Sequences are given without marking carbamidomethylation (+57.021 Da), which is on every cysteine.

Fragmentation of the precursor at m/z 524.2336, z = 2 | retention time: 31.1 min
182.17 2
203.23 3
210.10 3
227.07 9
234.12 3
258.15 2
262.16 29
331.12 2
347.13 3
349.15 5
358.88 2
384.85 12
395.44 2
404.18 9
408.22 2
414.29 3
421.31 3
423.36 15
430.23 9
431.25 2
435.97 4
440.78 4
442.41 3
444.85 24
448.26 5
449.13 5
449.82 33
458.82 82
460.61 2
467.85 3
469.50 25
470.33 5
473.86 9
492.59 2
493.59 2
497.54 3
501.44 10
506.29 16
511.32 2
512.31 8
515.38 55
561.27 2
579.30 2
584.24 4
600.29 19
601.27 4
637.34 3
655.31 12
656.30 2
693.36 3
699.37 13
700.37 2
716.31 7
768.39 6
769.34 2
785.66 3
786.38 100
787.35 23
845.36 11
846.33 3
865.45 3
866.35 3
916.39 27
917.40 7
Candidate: TCSVMHEAL (confidence 99%)
Modifications: only the fixed ones | Chemical formula: C42H70N12O15S2 | Bonds covered: 8 of 8 | Precursor neutral mass: 1046.453 Da | Stretches of unproven order: none
Fragment ions: 203.23: y2; 234.12: a2; 262.16: b2; 331.12: b3-H2O; 349.15: b3; 384.85: y7-H2O^2; 423.36: b7^2; 430.23: b4-H2O; 431.25: b4-H2O iso1; 448.26: b4; 449.82: b8-H2O^2; 458.82: b8^2; 473.86: y8^2; 515.38: precursor-H2O^2; 561.27: b5-H2O; 579.30: b5; 600.29: y5; 601.27: y5 iso1; 699.37: y6; 700.37: y6 iso1; 716.31: b6; 768.39: y7-H2O; 769.34: y7-H2O iso1; 786.38: y7; 787.35: y7 iso1; 845.36: b7; 846.33: b7 iso1; 916.39: b8; 917.40: b8 iso1

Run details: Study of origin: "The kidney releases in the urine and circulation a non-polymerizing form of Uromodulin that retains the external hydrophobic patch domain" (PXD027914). Species of origin: Homo sapiens. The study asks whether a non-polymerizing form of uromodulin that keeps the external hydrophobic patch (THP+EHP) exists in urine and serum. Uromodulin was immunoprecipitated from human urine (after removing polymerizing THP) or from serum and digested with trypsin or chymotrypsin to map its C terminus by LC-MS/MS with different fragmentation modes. Immunoprecipitation with anti-THP+EHP antibody; urea denaturation, TCEP reduction, chloroacetamide alkylation, PNGase F deglycosylation, trypsin/LysC or chymotrypsin digestion, C18 cleanup; Orbitrap Fusion Lumos (CID or EThcD) or Exploris 480 with FAIMS. Experimental condition: method: Orbitrap Fusion Lumos, chymotrypsin digest, CID. The protease used was chymotrypsin. Fragmentation | CID. Fragment m/z values are accurate only to about 0.5.